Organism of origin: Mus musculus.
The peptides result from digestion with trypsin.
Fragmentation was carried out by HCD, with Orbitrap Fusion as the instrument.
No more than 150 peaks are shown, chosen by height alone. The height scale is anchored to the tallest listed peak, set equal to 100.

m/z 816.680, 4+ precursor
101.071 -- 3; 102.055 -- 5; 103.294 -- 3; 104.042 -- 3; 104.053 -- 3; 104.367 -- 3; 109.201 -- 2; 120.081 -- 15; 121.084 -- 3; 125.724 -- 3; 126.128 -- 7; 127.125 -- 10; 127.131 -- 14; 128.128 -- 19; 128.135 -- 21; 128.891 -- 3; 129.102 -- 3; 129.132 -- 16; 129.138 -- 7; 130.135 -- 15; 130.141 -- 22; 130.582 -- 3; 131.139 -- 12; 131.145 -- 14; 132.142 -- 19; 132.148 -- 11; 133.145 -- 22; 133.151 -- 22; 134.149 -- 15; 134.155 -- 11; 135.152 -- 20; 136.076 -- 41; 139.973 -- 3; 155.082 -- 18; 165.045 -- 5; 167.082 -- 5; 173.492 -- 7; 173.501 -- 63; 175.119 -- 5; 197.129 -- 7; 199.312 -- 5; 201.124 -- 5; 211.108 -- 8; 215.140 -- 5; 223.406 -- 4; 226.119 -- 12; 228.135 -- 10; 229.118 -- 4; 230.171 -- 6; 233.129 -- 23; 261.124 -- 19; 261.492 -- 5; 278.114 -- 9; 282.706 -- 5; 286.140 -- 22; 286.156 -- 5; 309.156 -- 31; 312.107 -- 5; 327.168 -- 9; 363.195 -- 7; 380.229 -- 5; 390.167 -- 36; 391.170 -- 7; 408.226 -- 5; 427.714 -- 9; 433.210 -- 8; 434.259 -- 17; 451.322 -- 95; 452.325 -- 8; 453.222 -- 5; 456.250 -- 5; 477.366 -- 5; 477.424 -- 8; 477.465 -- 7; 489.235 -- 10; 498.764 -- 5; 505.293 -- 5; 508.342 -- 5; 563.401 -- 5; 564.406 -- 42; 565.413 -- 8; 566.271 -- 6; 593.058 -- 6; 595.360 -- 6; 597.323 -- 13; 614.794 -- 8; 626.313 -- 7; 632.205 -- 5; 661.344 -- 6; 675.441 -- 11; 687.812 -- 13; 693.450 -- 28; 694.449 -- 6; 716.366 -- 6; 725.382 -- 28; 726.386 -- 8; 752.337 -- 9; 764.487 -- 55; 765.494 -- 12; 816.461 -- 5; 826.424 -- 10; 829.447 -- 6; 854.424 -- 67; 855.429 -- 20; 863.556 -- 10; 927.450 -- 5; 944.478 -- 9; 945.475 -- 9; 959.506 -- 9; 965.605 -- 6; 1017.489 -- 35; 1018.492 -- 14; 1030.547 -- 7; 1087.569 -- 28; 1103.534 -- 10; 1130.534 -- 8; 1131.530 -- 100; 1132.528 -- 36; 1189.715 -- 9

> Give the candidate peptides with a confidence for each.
{"[TMTpro]-EYQEYNPYEVLNLDPGATVAEIK[TMTpro]": 0.99}

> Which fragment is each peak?
Q immonium	101.071
E immonium	102.055
reporter	126.128
reporter	127.125
reporter	127.131
reporter	128.128
reporter	128.135
reporter	129.132
reporter	129.138
reporter	130.135
reporter	130.141
reporter	131.139
reporter	131.145
reporter	132.142
reporter	132.148
reporter	133.145
reporter	133.151
reporter	134.149
reporter	134.155
reporter	135.152
Y immonium	136.076
int(PG)	155.082
int(TV)	201.124
int(EV-H2O)	211.108
int(PGA)	226.119
int(LN)	228.135
int(EV)	229.118
int(PY-CO)	233.129
int(PY)	261.124
int(YN)	278.114
y2++	282.706
int(PGAT)	327.168
int(PYE)	390.167
int(PYE) isotope	391.170
b1	434.259
y1	451.322
y1 isotope	452.325
int(EVLN)	456.250
int(PYEV)	489.235
y2	564.406
y2 isotope	565.413
y9++	595.360
b2	597.323
y3-H2O	675.441
y3	693.450
y3 isotope	694.449
int(PYEVLN)	716.366
b3	725.382
b3 isotope	726.386
y4	764.487
y4 isotope	765.494
b4	854.424
b4 isotope	855.429
y5	863.556
b5	1017.489
b5 isotope	1018.492
a6	1103.534
b6	1131.530
b6 isotope	1132.528
y9	1189.715

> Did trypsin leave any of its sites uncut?
There are none.

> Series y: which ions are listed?
y1, y2, y3, y4, y5 and y9.

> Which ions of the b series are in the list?
b1, b2, b3, b4, b5 and b6.

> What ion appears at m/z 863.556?
Identity of m/z 863.556: y5 - the last 5 residues (VAEIK), charge 1+.